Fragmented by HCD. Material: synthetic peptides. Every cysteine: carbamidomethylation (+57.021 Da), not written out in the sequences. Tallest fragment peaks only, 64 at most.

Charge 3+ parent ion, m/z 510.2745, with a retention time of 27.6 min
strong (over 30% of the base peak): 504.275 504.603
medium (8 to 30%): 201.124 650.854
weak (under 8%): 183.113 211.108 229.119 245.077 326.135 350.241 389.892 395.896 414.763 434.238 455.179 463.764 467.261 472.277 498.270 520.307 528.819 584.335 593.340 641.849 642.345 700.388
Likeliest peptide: EVDEIDEIRRVR
Posterior probability: 99%
Competing matches: -
PTMs: none | Molecular formula: C63H109N21O23 | Monoisotopic mass: 1527.8005 Da | Bonds covered: 7 of 11
Explained peaks: 201.124 a2 | 211.108 b2-H2O | 229.119 b2 | 245.077 internal DE | 326.135 b3-H2O | 350.241 y5 2+ | 395.896 y9 3+ | 414.763 y6 2+ | 434.238 y10 3+ | 455.179 b4-H2O | 463.764 y7-NH3 2+ | 467.261 y11 3+ | 472.277 y7 2+ | 504.275 parent-H2O 3+ | 504.603 parent-NH3 3+ | 520.307 y8-NH3 2+ | 528.819 y8 2+ | 584.335 y9-H2O 2+ | 593.340 y9 2+ | 641.849 y10-H2O 2+ | 642.345 y10-NH3 2+ | 650.854 y10 2+ | 700.388 y11 2+